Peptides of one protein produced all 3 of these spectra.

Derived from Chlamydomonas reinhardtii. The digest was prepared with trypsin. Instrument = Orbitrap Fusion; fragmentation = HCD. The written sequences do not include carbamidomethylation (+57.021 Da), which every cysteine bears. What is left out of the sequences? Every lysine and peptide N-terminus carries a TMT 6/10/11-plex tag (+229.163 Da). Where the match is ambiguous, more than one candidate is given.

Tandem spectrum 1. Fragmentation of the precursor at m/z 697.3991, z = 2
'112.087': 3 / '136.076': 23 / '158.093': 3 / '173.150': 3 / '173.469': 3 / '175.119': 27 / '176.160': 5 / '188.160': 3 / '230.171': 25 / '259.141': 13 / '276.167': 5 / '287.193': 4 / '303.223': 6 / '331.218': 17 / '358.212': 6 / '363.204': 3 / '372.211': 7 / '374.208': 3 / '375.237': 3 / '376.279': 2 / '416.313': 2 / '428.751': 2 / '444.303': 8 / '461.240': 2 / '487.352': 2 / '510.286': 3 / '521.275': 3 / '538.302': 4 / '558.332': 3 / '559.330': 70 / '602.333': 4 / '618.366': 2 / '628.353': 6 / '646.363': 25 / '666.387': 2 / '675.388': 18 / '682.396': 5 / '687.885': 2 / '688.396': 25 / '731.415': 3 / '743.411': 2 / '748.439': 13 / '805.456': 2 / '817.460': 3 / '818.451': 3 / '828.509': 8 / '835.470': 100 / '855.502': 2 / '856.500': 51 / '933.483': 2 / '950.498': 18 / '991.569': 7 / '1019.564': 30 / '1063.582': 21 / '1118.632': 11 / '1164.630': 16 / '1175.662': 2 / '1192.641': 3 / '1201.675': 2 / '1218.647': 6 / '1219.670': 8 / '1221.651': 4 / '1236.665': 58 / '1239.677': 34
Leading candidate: TLDSPLYVTR (prob. 99%)
Fragment assignments:
  112.087 imm(R-NH3)
  136.076 imm(Y)
  158.093 y1-NH3
  175.119 y1
  230.171 whole tag
  259.141 y2-NH3
  276.167 y2
  303.223 a1
  331.218 b1
  358.212 y3-NH3
  374.208 int. PLY
  375.237 y3
  444.303 b2
  461.240 int. SPLY
  521.275 y4-NH3
  538.302 y4
  559.330 b3
  618.366 a4
  628.353 b4-H2O
  646.363 b4
  688.396 p-H2O^2
  731.415 y6-NH3
  743.411 b5
  748.439 y6
  817.460 y7-H2O
  818.451 y7-NH3
  828.509 a6
  835.470 y7
  856.500 b6
  950.498 y8
  991.569 a7
  1019.564 b7
  1063.582 y9
  1118.632 b8
  1201.675 b9-H2O
  1219.670 b9

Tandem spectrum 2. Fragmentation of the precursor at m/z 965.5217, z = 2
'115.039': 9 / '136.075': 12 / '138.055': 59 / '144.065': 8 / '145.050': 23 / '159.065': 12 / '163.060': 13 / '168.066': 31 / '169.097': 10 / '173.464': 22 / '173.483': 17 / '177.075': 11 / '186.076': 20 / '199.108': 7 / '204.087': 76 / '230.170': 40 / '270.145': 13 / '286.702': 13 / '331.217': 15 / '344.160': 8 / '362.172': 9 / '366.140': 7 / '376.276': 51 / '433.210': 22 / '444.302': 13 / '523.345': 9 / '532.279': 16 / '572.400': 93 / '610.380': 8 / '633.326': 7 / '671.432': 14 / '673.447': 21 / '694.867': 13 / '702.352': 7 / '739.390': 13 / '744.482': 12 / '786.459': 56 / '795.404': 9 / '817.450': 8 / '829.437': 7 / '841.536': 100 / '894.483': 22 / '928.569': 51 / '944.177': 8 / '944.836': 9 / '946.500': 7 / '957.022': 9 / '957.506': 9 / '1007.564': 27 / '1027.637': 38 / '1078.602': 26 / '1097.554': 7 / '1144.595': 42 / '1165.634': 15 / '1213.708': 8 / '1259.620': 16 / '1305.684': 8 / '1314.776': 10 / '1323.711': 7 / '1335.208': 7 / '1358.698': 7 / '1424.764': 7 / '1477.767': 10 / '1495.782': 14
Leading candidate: TIQVDPTEYMFK (prob. 99%)
Fragment assignments:
  136.075 imm(Y)
  230.170 whole tag
  331.217 b1
  376.276 y1
  444.302 b2
  523.345 y2
  671.432 b4
  786.459 b5
  817.450 y4
  946.500 y5
  957.022 p-NH3^2
  1144.595 y7
  1259.620 y8
  1358.698 y9

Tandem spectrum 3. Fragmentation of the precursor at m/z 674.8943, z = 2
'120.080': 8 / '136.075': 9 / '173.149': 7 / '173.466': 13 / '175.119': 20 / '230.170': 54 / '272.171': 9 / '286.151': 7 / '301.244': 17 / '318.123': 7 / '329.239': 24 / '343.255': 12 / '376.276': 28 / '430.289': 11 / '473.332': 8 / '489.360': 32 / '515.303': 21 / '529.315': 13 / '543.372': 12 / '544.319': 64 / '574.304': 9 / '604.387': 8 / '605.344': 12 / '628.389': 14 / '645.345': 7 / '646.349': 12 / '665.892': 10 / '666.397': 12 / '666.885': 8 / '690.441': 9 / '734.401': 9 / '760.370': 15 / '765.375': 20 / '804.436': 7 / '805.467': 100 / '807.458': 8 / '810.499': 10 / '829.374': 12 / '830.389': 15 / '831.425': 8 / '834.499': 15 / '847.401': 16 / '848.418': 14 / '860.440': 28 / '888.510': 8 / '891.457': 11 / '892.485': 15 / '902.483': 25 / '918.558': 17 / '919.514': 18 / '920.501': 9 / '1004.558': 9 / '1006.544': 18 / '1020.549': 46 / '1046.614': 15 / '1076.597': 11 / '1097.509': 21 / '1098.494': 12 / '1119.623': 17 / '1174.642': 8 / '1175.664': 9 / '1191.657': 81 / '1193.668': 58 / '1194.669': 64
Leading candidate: VTLFDIQQR (prob. 99%)
Fragment assignments:
  120.080 imm(F)
  175.119 y1
  230.170 whole tag
  286.151 y2-NH3
  301.244 a1
  329.239 b1
  430.289 b2
  543.372 b3
  544.319 y4
  665.892 p-H2O^2
  666.397 p-H2O^2 iso1
  690.441 b4
  805.467 b5
  902.483 y7-NH3
  918.558 b6
  919.514 y7
  1020.549 y8
  1046.614 b7

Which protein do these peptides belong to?
Coatomer subunit alpha (CHLRE_13g565850v5, A0A2K3CZA0).

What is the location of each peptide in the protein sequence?
VTLFDIQQR (475-483), TLDSPLYVTR (566-575), TIQVDPTEYMFK (592-603).

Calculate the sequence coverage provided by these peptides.
31 of 1245 residues covered (2%).